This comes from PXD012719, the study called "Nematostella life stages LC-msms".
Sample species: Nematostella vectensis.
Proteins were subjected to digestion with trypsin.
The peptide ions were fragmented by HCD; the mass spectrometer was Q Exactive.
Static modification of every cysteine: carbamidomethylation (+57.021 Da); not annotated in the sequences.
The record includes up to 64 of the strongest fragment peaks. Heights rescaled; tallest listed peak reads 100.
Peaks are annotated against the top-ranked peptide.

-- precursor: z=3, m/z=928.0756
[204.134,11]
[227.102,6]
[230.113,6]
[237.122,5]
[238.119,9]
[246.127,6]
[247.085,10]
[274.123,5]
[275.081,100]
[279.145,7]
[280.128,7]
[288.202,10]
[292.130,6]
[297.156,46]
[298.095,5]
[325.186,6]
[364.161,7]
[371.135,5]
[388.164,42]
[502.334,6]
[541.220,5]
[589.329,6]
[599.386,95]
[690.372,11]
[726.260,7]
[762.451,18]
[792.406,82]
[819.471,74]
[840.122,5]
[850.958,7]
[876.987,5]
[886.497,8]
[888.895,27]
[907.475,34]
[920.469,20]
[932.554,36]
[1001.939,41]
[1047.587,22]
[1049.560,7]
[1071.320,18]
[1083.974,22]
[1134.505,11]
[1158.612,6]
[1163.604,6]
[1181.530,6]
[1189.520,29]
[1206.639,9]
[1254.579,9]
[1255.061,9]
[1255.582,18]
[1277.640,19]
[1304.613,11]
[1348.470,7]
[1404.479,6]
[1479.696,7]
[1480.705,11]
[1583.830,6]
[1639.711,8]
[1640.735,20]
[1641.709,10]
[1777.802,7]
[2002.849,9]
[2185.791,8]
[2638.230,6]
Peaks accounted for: {"288.202": "y2 +IR", "502.334": "y4 +TI", "599.386": "y5 +P", "762.451": "y6 +Y", "819.471": "y7 +G", "932.554": "y8 +L", "1047.587": "y9 +D", "1277.640": "y11 +DD", "1479.696": "y13 +SD", "1639.711": "y14 +C", "888.895": "y15^2 +H", "1001.939": "y17^2 +PE", "1254.579": "y21^2", "275.081": "b2 +NC", "388.164": "b3 +I", "1189.520": "y20-NH3^2", "371.135": "b3-NH3", "247.085": "a2", "227.102": "int. PE", "230.113": "int. QT", "246.127": "int. CI-CO", "274.123": "int. CI", "298.095": "int. HC", "364.161": "int. PEH", "1480.705": "y13 13C"}
Top candidate: NCIQTYPEHCSDDDDLGYPTIIR
Estimated confidence: secure, 99%
Modifications: only the fixed ones
Molecular formula: C117H176N32O43S2
Theoretical neutral mass: 2781.2010 Da
Explained intensity: 55%
Bond coverage: 14 of 22
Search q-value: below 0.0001
Organism: Nematostella vectensis